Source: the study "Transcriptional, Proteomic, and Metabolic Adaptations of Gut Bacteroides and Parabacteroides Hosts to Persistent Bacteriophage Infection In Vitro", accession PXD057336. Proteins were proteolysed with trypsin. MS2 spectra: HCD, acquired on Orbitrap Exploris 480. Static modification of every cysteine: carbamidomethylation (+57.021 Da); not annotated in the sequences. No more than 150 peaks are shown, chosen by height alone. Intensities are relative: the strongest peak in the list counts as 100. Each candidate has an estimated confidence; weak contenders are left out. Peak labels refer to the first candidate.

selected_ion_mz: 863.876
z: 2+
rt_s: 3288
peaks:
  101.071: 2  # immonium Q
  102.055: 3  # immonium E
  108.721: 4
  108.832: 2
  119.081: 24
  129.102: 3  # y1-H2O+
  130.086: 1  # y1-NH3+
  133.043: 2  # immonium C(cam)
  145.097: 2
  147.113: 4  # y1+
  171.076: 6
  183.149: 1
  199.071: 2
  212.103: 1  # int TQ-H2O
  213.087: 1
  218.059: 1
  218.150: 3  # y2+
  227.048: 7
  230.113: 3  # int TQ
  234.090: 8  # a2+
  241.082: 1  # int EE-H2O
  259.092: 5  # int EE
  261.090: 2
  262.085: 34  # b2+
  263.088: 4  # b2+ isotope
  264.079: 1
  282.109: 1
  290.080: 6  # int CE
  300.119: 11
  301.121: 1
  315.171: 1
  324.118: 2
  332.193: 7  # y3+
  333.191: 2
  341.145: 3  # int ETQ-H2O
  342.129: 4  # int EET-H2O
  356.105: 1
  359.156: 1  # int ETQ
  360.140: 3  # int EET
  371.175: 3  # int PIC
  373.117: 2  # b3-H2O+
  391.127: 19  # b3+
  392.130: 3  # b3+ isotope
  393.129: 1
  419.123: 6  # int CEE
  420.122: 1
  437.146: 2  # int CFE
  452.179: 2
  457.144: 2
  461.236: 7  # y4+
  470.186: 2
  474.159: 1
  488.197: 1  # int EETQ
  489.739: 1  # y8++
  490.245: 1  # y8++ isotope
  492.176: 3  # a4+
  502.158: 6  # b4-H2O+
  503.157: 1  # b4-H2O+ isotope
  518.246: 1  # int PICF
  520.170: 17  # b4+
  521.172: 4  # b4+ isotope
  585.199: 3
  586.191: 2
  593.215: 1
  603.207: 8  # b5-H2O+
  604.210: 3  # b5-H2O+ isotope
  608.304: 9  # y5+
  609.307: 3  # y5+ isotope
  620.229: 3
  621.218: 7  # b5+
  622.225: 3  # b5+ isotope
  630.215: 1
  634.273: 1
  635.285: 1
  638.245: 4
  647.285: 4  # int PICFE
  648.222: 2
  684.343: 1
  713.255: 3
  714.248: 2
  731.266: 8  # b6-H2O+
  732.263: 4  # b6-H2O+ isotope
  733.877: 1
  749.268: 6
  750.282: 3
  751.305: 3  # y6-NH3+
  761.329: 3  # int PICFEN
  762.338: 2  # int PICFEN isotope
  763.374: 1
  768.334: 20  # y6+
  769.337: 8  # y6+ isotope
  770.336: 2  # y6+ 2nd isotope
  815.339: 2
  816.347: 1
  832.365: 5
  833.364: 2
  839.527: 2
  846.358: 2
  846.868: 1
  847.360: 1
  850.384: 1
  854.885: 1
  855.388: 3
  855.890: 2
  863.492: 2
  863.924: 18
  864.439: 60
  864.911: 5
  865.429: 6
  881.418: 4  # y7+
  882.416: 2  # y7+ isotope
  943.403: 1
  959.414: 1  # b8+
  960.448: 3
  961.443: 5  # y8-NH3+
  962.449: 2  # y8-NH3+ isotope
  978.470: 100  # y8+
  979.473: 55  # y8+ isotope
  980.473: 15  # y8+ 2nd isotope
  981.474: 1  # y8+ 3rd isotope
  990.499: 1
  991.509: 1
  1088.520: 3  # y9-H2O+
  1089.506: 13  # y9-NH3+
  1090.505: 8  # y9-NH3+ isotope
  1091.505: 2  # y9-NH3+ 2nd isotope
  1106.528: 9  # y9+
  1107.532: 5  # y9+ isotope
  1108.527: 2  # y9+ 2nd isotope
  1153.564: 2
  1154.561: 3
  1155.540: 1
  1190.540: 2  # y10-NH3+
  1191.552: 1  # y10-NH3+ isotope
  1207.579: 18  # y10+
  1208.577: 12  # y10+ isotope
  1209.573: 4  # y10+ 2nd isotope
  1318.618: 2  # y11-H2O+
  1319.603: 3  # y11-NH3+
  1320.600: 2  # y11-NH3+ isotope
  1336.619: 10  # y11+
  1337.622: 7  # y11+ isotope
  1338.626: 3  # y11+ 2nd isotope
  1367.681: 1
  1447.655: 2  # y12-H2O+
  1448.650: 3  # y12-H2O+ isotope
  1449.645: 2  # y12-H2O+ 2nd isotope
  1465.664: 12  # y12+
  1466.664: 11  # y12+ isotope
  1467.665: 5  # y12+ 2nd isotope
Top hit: TCEETQPICFENAK
Match confidence: very high, 99%
Chemical formula: C71H111N19O27S2
Calculated monoisotopic mass: 1725.7338 Da
Share of listed intensity explained: 71%
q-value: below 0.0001